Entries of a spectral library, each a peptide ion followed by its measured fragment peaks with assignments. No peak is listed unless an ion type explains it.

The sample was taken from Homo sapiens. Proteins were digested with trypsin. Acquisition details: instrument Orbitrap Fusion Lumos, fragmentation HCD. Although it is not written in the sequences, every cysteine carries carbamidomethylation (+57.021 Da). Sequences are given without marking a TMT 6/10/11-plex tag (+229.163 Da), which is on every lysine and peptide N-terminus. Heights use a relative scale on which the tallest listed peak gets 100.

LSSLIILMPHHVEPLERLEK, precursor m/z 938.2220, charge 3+
(110.0710;22) [imm(H)];
(207.1240;20) [int PH-CO];
(227.1767;8) [int LI];
(230.1700;100) [intact tag];
(235.1184;19) [int PH];
(315.2600;20) [a1];
(343.2555;25) [b1];
(376.2771;31) [y1];
(430.2904;19) [b2];
(517.3218;19) [b3];
(557.3470;36) [y7 2+];
(602.4053;12) [a4];
(630.4013;61) [b4];
(667.9090;13) [b10 2+];
(736.4291;11) [b11 2+];
(739.9324;38) [y10 2+];
(740.4321;48) [y10 2+ isotope];
(743.4881;99) [b5];
(774.5104;12) [y4];
(785.9751;14) [b12 2+];
(808.4621;15) [y11 2+];
(848.4752;14) [y12-NH3 2+];
(850.4971;16) [b13 2+];
(850.9966;23) [b13 2+ isotope];
(856.5735;92) [b6];
(856.9895;90) [y12 2+];
(922.5062;21) [y13 2+];
(932.5475;25) [prec-NH3 3+];
(969.6550;91) [b7];
(979.0461;15) [y14 2+];
(979.5533;29) [y14 2+ isotope];
(1035.6001;15) [y15 2+];
(1036.0957;36) [y15 2+ isotope];
(1092.1293;14) [y16 2+];
(1092.6346;23) [y16 2+ isotope];
(1096.6587;13) [y7-NH3];
(1100.6964;45) [b8];
(1113.6871;57) [y7];
(1225.6992;12) [y8-NH3];
(1242.7294;39) [y8];
(1341.7971;38) [y9];
(1478.8450;26) [y10];
(1712.9515;13) [y12];
(1713.9573;15) [y12 isotope]
Certainty: 0.99

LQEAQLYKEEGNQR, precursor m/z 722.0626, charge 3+
(136.0751;13) [imm(Y)];
(158.0916;7) [y1-NH3];
(175.1186;33) [y1];
(230.1698;100) [intact tag];
(315.2595;17) [a1];
(343.2548;29) [b1];
(471.3126;18) [b2];
(474.2413;29) [y4];
(572.3615;10) [a3];
(600.3564;27) [b3];
(603.2812;17) [y5];
(671.3950;21) [b4];
(683.3749;7) [y9 2+];
(716.0591;7) [prec-H2O 3+];
(716.3918;31) [prec-NH3 3+];
(716.9322;16) [b8 2+];
(732.3296;16) [y6];
(747.4066;8) [y10 2+];
(781.4524;23) [b9 2+];
(782.9164;19) [y11 2+];
(799.4515;38) [b5];
(845.9772;31) [b10 2+];
(847.4495;14) [y12 2+];
(874.4820;8) [b11 2+];
(902.9598;11) [y13-NH3 2+];
(911.4693;31) [y13 2+];
(912.5328;20) [b6];
(931.5117;16) [b12 2+];
(1075.5985;8) [b7];
(1252.6379;13) [y8]
Certainty: 0.99

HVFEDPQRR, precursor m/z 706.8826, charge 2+
(110.0714;3) [imm(H)];
(112.0867;2) [imm(R-NH3)];
(157.1089;2) [y1-H2O];
(158.0922;2) [y1-NH3];
(175.1190;44) [y1];
(226.1191;2) [int PQ];
(230.1705;26) [intact tag];
(331.2211;2) [y2];
(339.2339;7) [a1];
(367.2300;22) [b1];
(382.2202;11) [int PQR];
(438.3039;4) [a2];
(466.2985;16) [b2];
(538.3214;5) [y4-H2O];
(539.3055;22) [y4-NH3];
(556.3320;57) [y4];
(613.3656;7) [b3];
(619.8251;4) [b8 2+];
(671.3592;4) [y5];
(697.8841;6) [prec-H2O 2+];
(698.3729;28) [prec-NH3 2+];
(742.4082;13) [b4];
(857.4346;100) [b5];
(947.4647;4) [y7];
(1029.5110;2) [y8-NH3];
(1046.5375;5) [y8];
(1082.5471;3) [b7]
Certainty: 0.99

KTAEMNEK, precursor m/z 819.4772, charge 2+
(230.1702;100) [intact tag];
(376.2763;45) [y1];
(505.3174;4) [y2];
(587.4285;10) [b1];
(619.3643;2) [y3];
(750.4014;4) [y4];
(810.4717;11) [prec-H2O 2+];
(810.9614;13) [prec-NH3 2+];
(888.5549;8) [b4];
(950.4779;4) [y6];
(1019.6010;5) [b5];
(1051.5232;8) [y7];
(1133.6439;5) [b6];
(1262.6748;7) [b7]
Certainty: 0.99

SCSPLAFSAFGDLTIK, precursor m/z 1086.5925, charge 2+
(120.0809;12) [imm(F)];
(230.1695;95) [intact tag];
(317.2029;14) [b1];
(376.2752;100) [y1];
(477.2343;28) [b2];
(489.3588;27) [y2];
(536.2695;15) [a3];
(546.2499;10) [b3-H2O];
(564.2650;45) [b3];
(590.4111;25) [y3];
(703.4931;37) [y4];
(746.4103;20) [a5];
(774.3995;31) [b5];
(845.4389;57) [b6];
(875.5401;26) [y6];
(992.5020;31) [b7];
(1022.5970;23) [y7];
(1077.5851;42) [prec-H2O 2+];
(1079.5464;20) [b8];
(1093.6311;11) [y8];
(1150.5776;25) [b9];
(1180.6661;25) [y9];
(1297.6439;15) [b10];
(1327.7338;24) [y10];
(1469.6819;25) [b12];
(1608.9404;14) [y13]
Certainty: 0.99